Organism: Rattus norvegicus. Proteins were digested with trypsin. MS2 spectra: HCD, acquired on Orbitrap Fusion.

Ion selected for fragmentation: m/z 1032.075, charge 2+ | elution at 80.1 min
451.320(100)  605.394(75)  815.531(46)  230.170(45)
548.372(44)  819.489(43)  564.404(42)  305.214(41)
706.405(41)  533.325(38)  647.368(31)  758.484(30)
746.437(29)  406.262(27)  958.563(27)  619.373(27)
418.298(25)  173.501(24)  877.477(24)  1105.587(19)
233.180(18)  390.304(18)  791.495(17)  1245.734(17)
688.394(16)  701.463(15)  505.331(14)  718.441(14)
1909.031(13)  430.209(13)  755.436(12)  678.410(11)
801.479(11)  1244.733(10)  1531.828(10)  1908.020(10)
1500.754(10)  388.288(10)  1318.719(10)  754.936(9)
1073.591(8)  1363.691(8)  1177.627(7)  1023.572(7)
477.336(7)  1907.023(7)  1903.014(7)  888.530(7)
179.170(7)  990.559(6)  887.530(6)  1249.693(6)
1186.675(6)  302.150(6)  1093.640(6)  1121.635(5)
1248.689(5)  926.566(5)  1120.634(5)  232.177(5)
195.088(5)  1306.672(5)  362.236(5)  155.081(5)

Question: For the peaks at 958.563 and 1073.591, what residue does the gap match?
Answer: The two peaks differ by 115.028; this matches aspartate (D), residue mass 115.027.

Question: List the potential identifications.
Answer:
- (tmtpro)-LDNVMLDAEGHIK(tmtpro): 0.99

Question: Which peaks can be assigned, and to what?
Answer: 305.214 is cleaved tag | 390.304 is a1+ | 418.298 is b1+ | 451.320 is y1+ | 505.331 is a2+ | 533.325 is b2+ | 564.404 is y2+ | 619.373 is a3+ | 647.368 is b3+ | 701.463 is y3+ | 718.441 is a4+ | 746.437 is b4+ | 758.484 is y4+ | 877.477 is b5+ | 887.530 is y5+ | 888.530 is y5+ iso1 | 958.563 is y6+ | 990.559 is b6+ | 1073.591 is y7+ | 1105.587 is b7+ | 1186.675 is y8+